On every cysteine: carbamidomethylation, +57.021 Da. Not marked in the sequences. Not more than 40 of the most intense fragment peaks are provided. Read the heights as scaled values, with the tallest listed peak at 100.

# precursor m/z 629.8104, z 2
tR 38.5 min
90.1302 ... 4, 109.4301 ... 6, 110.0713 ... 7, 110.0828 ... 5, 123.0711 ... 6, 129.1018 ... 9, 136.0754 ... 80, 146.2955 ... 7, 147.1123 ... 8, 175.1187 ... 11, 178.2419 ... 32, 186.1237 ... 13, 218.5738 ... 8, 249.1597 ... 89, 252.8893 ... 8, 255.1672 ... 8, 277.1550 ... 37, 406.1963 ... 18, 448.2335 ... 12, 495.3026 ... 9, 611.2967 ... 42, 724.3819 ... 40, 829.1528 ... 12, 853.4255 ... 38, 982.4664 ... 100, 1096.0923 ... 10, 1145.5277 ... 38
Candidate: IYEELYLCR [0.99]
PTMs: only the fixed ones; Elemental formula: C57H87N13O17S; Monoisotopic mass: 1257.6064 Da; Error: -0.1 ppm; Bond coverage: 7 of 8; Observed mass: 1257.606 Da; Stretches of unproven order: L7-C8
Annotated peaks: {"y7": 982.4664, "a2": 249.1597, "Imm-Y": 136.0754, "y4": 611.2967, "y5": 724.3819, "y6": 853.4255, "y8": 1145.5277, "b2": 277.1550, "b3": 406.1963, "y3": 448.2335, "y1": 175.1187}

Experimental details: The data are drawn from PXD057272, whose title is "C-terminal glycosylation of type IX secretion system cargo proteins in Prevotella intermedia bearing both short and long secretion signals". organism=Prevotella intermedia ATCC 25611 = DSM 20706. The sample: strain: ATCC 25611; medium: brain-heart infusion and tryptic soy broth with hemin, vitamin K and cysteine; time: 24 h growth. The sample was digested using trypsin. The peptides were measured on Orbitrap Fusion Lumos.